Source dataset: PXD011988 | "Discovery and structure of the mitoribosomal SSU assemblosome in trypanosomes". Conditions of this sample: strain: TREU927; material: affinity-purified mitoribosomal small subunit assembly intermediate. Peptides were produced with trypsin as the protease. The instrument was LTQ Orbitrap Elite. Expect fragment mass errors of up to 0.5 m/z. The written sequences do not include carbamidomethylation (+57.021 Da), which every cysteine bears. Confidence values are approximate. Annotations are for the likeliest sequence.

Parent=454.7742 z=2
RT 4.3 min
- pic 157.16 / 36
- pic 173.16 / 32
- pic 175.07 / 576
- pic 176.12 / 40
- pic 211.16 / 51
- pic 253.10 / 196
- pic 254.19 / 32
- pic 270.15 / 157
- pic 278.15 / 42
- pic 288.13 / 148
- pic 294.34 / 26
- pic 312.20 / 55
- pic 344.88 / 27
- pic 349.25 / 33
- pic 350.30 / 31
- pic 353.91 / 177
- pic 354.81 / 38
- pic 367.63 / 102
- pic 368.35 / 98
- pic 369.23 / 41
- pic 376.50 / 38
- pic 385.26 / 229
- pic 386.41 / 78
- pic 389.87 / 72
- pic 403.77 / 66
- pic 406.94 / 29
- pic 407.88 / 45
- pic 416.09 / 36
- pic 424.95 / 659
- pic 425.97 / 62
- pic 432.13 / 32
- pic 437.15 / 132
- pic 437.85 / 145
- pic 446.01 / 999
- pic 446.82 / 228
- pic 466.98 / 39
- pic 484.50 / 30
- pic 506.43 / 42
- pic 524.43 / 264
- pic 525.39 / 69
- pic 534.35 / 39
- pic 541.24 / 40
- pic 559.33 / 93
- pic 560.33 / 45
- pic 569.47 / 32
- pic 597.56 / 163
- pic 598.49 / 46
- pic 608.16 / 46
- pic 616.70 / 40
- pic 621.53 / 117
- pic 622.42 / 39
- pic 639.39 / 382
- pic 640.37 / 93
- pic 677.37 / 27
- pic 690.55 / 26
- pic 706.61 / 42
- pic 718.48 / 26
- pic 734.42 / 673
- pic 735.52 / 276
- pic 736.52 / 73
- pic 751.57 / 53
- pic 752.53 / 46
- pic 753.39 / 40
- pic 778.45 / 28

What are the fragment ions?
y1 = 175.07, y2 = 312.20, y3 = 424.95, y4 = 524.43, y5 = 639.39, b2 = 270.15, b3 = 385.26, b5 = 597.56, b6 = 734.42, y1-H2O = 157.16, y6-NH3 = 778.45, b2-NH3 = 253.10, b3-NH3 = 368.35, precursor-H2O++ = 446.01, b3 isotope = 386.41, y3 isotope = 425.97, y4 isotope = 525.39, b5 isotope = 598.49, y5 isotope = 640.37, b6 isotope = 735.52

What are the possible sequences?
1) LRDVLHR 99%

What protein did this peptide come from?
Ribosomal protein L30 ferredoxin-like fold domain-containing protein (Tb09.211.0230, Q38ED8), residues 174 to 180.

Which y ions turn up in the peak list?
y1, y2, y3, y4 and y5.

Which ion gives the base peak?
m/z: 446.01 | Ion: precursor-H2O++ | Description: the whole peptide after loss of water